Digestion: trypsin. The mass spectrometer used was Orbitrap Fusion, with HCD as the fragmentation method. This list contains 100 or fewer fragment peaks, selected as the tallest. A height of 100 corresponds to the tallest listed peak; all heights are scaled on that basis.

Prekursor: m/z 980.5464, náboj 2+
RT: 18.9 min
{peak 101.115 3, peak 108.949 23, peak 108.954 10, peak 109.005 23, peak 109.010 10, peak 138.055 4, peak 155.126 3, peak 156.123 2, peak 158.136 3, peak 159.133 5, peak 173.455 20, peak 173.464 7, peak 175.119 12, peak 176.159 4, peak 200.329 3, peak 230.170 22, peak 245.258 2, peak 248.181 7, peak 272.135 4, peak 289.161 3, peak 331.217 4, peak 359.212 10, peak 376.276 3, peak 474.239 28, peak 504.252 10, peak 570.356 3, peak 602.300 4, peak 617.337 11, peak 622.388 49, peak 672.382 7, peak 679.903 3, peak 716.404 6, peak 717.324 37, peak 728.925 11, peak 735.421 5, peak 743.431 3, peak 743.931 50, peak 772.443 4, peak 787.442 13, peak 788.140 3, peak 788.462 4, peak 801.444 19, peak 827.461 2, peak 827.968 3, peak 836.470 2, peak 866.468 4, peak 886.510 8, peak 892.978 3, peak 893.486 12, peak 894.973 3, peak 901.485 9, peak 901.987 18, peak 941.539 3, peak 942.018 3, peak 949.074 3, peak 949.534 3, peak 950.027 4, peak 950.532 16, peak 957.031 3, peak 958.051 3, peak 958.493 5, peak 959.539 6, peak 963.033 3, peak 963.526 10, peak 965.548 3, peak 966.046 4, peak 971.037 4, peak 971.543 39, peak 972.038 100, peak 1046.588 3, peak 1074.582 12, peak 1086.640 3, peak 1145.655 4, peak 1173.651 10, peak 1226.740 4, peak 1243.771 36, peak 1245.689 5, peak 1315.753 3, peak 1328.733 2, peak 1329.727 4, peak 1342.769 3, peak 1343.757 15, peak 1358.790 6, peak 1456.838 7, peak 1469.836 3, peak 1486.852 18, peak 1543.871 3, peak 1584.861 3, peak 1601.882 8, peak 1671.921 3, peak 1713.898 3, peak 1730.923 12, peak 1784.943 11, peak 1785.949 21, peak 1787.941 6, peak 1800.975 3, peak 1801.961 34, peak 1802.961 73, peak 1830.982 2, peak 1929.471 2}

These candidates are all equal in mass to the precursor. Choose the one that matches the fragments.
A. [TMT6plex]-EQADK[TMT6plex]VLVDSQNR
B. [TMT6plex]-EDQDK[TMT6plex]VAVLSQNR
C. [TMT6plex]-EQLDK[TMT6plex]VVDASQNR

The answer is B. Totals of matched b and y ions: 14 for A, 30 for B and 15 for C.

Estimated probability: 99%
Ions assigned:
- 175.119: y1 +R
- 289.161: y2 +N
- 504.252: y4 +SQ
- 617.337: y5 +L
- 716.404: y6 +V
- 787.442: y7 +A
- 886.510: y8 +V
- 1243.771: y9 +K[TMT6plex]
- 622.388: y9^2
- 1358.790: y10 +D
- 679.903: y10^2
- 1486.852: y11 +Q
- 743.931: y11^2
- 1601.882: y12 +D
- 801.444: y12^2
- 359.212: b1 +[TMT6plex]-E
- 474.239: b2 +D
- 602.300: b3 +Q
- 717.324: b4 +D
- 1074.582: b5 +K[TMT6plex]
- 1173.651: b6 +V
- 1343.757: b8 +AV
- 672.382: b8^2
- 1456.838: b9 +L
- 728.925: b9^2
- 1543.871: b10 +S
- 772.443: b10^2
- 1671.921: b11 +Q
- 836.470: b11^2
- 893.486: b12^2 +N
- 272.135: y2-17
- 1226.740: y9-17
- 1469.836: y11-17
- 735.421: y11-17^2
- 1584.861: y12-17
- 827.461: b11-18^2
- 331.217: a1
- 1046.588: a5
- 1145.655: a6
- 1315.753: a8
- 971.543: precursor-18^2
- 972.038: precursor-17^2
- 230.170: intact tag
- 827.968: b11-18^2 iso1